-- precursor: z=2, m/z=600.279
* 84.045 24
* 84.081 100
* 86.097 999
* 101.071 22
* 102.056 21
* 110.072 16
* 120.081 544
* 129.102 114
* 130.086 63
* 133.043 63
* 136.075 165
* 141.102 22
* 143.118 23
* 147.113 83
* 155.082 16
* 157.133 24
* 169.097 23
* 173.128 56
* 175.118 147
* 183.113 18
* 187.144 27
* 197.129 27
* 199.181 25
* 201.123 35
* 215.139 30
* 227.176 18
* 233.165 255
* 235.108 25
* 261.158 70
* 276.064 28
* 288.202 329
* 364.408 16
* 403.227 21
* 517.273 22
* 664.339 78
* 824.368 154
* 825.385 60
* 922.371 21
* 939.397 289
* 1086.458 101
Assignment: IFDC[Carbamidomethyl]FNDLR - almost certain
Formula: C53H78N14O16S
Monoisotopic mass: 1198.5441 Da
Explained intensity: 76%
Bonds covered: 8 of 8
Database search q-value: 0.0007
Neutral mass: 1198.543 Da
Residues the ladder does not order: none
Annotation:
86.097	immonium L/I
120.081	immonium F
133.043	immonium C(cam)
175.118	y(1)+
233.165	a(2)+
261.158	b(2)+
276.064	int(DC[Carbamidomethyl])
288.202	y(2)+
403.227	y(3)+
517.273	y(4)+
664.339	y(5)+
824.368	y(6)+
825.385	y(6)+ isotope
922.371	y(7)-NH3+
939.397	y(7)+
1086.458	y(8)+

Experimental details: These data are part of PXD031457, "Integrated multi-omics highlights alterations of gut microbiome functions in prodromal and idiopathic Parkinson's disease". Experimental condition: organism: human gut metagenome; material: feces. Proteolytic enzyme: trypsin. Instrument | Q Exactive HF.